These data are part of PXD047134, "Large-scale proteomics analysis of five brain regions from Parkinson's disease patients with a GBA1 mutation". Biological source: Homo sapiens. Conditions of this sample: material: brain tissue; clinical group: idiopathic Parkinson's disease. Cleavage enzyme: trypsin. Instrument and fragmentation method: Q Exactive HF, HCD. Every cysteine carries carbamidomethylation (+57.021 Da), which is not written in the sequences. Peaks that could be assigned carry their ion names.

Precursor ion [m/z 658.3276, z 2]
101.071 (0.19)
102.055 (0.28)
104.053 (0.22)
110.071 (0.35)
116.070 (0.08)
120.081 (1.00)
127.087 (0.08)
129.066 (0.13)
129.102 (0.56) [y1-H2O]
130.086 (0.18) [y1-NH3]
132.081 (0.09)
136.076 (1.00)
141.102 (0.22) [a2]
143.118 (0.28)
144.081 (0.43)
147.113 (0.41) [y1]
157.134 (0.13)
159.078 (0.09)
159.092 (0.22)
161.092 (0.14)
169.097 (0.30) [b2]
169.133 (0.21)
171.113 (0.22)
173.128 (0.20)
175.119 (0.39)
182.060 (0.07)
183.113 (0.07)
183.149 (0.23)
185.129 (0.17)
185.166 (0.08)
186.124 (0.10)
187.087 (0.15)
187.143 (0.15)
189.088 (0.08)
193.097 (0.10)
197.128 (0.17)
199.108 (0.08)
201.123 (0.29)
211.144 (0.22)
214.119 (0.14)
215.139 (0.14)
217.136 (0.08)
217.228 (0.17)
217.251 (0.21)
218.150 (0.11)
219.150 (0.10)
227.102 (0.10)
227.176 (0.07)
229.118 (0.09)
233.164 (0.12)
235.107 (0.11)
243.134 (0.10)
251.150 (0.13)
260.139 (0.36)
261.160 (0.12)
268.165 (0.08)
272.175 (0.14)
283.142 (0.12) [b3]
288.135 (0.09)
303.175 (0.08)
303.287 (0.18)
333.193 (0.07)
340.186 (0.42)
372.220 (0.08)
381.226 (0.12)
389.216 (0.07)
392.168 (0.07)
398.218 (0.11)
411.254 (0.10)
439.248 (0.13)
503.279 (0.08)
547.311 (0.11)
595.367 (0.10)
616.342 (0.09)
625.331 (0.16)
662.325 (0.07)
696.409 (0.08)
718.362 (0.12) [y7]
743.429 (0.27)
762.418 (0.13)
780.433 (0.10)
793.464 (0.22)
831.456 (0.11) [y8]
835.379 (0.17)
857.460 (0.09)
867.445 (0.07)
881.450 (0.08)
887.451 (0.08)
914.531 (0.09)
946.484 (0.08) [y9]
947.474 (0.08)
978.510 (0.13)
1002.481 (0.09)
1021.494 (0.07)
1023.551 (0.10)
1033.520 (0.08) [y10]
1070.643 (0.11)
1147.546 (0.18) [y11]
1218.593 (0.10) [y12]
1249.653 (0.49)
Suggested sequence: PANSDLANSDALK
Certainty: 90%
Modified residues: none; Formula: C54H90N16O22; Calculated monoisotopic mass: 1314.6416 Da; Mass error: -0.7 ppm; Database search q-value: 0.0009; From protein: Dynamin-1 (DNM1, Q05193); Protein's organism: Homo sapiens; Termini: one end was not made by the enzyme; Order not shown by the fragments: A7-L12